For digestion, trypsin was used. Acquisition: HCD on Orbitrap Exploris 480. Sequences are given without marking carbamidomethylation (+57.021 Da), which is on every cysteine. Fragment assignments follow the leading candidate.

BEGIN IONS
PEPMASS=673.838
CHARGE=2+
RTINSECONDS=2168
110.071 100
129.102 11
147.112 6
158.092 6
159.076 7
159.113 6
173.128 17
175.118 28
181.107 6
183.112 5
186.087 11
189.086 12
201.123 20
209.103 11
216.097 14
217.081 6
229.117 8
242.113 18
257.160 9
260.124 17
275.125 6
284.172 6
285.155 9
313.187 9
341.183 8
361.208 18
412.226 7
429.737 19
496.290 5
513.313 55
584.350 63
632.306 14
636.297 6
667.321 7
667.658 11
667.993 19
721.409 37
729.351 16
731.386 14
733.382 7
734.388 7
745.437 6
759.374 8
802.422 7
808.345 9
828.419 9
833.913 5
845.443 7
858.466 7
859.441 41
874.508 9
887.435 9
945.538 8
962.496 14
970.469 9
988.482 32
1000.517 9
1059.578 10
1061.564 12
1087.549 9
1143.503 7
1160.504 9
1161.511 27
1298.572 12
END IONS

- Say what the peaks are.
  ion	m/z
y1	147.112
y2	284.172
y4	412.226
y6	632.306
y7	731.386
y8	802.422
y9	859.441
y10	988.482
y11	1087.549
b2	159.076
b3	260.124
y1-18	129.102
y10-18	970.469
b3-18	242.113
b4-18	341.183
internal GAVG	285.155
Imm-H	110.071

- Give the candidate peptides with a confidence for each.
  TGTVEGAVGYAGHK
Match confidence: confident
Other contenders: nothing close